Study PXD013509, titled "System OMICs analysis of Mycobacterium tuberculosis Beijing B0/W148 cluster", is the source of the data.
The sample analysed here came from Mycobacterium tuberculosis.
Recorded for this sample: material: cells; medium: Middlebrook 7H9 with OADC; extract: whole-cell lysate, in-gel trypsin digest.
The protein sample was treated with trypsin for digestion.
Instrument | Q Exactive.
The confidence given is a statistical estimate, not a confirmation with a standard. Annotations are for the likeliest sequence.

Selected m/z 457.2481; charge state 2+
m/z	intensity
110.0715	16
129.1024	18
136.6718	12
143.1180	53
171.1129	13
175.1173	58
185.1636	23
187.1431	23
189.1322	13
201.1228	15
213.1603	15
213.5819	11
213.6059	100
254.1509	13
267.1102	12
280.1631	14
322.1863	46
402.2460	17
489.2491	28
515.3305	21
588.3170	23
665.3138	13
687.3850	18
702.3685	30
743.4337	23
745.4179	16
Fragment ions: 175.12 (y1), 489.25 (y3), 588.32 (y4), 687.39 (y5)
Candidate: EPVVWQR [0.95]
Calculated monoisotopic mass: 912.4818 Da
Precursor mass error: -0.1 ppm
Bonds covered: 4 of 6
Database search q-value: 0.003
Protein match: Glycogen phosphorylase (glgP, P9WMW1)
Organism: Mycobacterium tuberculosis
Precursor neutral mass: 912.482 Da
Residues whose order the peaks leave open: E1-P2, W5-Q6